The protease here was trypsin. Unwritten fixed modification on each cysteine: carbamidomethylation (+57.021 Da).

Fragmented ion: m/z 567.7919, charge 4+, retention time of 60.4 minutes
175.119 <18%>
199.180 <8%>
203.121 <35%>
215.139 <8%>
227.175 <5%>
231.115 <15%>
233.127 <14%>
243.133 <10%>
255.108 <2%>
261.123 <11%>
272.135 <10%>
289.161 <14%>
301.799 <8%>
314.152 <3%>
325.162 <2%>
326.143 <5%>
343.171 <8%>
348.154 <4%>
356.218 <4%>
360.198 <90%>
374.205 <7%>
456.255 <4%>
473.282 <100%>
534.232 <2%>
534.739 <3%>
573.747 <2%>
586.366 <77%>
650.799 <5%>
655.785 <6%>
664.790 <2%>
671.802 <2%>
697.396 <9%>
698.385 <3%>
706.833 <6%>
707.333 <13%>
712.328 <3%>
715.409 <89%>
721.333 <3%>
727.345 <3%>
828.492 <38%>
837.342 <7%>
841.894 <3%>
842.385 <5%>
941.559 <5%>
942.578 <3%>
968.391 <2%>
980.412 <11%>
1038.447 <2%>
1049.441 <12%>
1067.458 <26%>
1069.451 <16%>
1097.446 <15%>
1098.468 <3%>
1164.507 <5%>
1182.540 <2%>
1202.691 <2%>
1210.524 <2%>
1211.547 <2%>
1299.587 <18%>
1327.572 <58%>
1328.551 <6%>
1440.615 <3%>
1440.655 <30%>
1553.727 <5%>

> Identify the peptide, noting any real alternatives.
1. VMTATDHSHSPYIIELLANR, probability 0.99

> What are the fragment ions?
175.119: y1
289.161: y2
360.198: y3
473.282: y4
586.366: y5
715.409: y6
828.492: y7
231.115: b2
1067.458: b10
534.232: b10^2+
1164.507: b11
1327.572: b12
1440.655: b13
1553.727: b14
841.894: b15^2+
272.135: y2-NH3
343.171: y3-NH3
456.255: y4-NH3
697.396: y6-H2O
698.385: y6-NH3
314.152: b3-H2O
1049.441: b10-H2O
573.747: b11-H2O^2+
203.121: a2
199.180: int II-CO
215.139: int IE-CO
227.175: int II
233.127: int PY-CO
243.133: int IE
261.123: int PY
348.154: int SPY
356.218: int IIE
374.205: int PYI

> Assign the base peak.
m/z 473.282 is labelled y4, which refers to the last 4 residues (LANR), charge 1+.

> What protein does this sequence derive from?
Uncharacterized protein (SMACR_05521, A0A8S8ZW50), residues 137 to 156.

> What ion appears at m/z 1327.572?
Ion: b12. m/z: 1327.572. Corresponds to the first 12 residues (VMTATDHSHSPY), charge 1+.